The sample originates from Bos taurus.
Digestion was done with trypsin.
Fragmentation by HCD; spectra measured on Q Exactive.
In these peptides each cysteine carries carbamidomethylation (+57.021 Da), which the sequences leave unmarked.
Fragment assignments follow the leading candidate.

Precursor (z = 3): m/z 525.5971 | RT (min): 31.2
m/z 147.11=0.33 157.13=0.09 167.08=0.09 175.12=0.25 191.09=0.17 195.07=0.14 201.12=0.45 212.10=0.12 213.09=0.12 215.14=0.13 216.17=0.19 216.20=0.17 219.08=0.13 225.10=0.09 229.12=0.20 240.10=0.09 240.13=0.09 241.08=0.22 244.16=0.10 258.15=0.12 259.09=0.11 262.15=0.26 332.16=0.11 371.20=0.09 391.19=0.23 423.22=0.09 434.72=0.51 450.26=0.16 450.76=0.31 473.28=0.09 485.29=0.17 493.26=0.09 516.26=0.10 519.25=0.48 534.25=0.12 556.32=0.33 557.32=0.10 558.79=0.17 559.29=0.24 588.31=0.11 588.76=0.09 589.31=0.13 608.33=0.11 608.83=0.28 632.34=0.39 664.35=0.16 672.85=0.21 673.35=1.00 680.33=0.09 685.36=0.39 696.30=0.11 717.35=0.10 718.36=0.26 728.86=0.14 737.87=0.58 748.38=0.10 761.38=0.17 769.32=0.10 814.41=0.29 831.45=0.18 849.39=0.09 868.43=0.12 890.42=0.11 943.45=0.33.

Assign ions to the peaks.
175.12 is y(1) | 240.13 is int(VSA-H2O) | 258.15 is int(VSA) | 262.15 is y(2) | 391.19 is y(3) | 485.29 is b(5) | 519.25 is y(4) | 556.32 is b(6) | 632.34 is y(5) | 685.36 is b(7) | 761.38 is y(6) | 814.41 is b(8) | 890.42 is y(7) | 943.45 is b(9)

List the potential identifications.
{"ARVSAAEEELQESR": "confident, 99%"}

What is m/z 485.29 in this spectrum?
The peak at m/z 485.29 is the ion b(5), which here means the first 5 residues (ARVSA), charge 1+.